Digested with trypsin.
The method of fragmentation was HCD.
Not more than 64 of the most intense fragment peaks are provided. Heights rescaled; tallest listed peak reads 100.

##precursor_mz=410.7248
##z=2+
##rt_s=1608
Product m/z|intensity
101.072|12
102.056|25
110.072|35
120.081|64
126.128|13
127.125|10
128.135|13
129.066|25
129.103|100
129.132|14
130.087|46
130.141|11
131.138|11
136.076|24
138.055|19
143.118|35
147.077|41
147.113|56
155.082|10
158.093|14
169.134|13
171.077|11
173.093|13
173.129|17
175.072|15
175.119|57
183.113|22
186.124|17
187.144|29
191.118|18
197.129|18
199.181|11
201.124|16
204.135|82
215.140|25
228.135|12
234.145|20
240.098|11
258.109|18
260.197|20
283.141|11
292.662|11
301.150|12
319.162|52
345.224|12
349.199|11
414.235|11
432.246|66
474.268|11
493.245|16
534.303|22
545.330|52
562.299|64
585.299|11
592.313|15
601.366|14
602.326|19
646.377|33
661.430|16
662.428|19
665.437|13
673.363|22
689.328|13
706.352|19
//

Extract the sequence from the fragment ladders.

The precursor m/z of 410.7248 at charge 2+ translates to a neutral mass of 819.435 Da.

The y ladder begins at 19.018 (water plus a proton) and is read from the C-terminus:
y1 147.113: +128.095 = K
y2 204.135: +57.022 = G
y3 319.162: +115.027 = D
y4 432.246: +113.084 = L/I
y5 545.330: +113.084 = L/I
y6 646.377: +101.047 = T
Remaining mass between the last y ion and MH+: 174.07 = a mass that would fit S + S

Sequence with mass gaps: <174.07>TLLDGK. Read L as L or I.

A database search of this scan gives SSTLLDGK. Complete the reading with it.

The gap of 174.07 is SS, calculated 174.064.
Whole peptide: calculated 819.434 Da, measured 819.435.

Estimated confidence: 99%
What each peak is:
129.103 y1-18
130.087 y1-17
147.077 a2
147.113 y1
175.072 b2
186.124 y2-18
204.135 y2
258.109 b3-18
301.150 y3-18
319.162 y3
414.235 y4-18
432.246 y4
545.330 y5
646.377 y6